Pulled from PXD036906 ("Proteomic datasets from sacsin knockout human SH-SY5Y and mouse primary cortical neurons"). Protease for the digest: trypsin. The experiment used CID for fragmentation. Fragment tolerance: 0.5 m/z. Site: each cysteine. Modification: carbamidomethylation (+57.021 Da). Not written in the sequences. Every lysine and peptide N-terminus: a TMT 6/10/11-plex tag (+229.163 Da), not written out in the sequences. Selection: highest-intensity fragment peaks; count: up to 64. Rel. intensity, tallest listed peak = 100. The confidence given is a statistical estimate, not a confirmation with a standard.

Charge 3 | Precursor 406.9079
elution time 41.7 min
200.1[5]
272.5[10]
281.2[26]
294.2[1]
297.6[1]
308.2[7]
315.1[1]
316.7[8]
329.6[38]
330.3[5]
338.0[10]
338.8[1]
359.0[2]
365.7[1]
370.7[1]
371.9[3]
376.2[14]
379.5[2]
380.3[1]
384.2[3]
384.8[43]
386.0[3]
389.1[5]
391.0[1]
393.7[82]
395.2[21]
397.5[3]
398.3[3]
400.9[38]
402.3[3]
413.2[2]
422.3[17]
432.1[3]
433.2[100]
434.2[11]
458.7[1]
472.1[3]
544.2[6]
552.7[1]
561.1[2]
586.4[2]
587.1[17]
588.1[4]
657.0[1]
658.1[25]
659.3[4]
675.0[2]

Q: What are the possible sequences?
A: EIDAQGK, secure

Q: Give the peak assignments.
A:
y1: 376.2
y2: 433.2
y3^2: 281.2
y4^2: 316.7
b2: 472.1
b3: 587.1
b4: 658.1
b4^2: 329.6
b5^2: 393.7
y3-NH3: 544.2
b5-H2O^2: 384.8
b6-H2O^2: 413.2
b6^2 or y6-NH3^2: 422.3
p-H2O^3: 400.9
y2+i: 434.2
b3+i: 588.1
b4+i: 659.3

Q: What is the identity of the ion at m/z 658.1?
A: m/z 658.1 is assigned as b4, that is, the first 4 residues (EIDA), charge 1+.